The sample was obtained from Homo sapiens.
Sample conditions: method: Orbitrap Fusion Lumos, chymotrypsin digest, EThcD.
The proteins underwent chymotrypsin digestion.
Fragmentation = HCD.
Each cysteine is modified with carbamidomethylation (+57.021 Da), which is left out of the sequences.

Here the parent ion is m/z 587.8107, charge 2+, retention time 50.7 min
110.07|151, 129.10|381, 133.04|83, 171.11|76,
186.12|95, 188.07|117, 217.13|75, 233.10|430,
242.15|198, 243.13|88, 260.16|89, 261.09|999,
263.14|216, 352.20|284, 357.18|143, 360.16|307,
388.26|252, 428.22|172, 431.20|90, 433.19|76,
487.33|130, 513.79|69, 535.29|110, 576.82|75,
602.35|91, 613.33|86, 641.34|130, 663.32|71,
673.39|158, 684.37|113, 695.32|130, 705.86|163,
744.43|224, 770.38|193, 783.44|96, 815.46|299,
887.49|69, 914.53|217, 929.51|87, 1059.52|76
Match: MEVAAADVKQL, probability 99%
PTMs: none | Calculated monoisotopic mass: 1173.6064 Da | Cleavages seen: 8 of 10 | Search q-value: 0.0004 | From protein: Cytosolic non-specific dipeptidase (CNDP2, Q96KP4) | Organism: Homo sapiens | Observed mass: 1173.607 Da | Peptide ends: one end was not made by the enzyme | Stretches of unproven order: M1-E2, Q10-L11
Peak annotations:
int VA	171.11
a2	233.10
y2-18	242.15
y2-17	243.13
y2	260.16
b2	261.09
int AADV	357.18
b3	360.16
y3	388.26
b4	431.20
y4	487.33
y5	602.35
y6	673.39
y7	744.43
y8	815.46
y9	914.53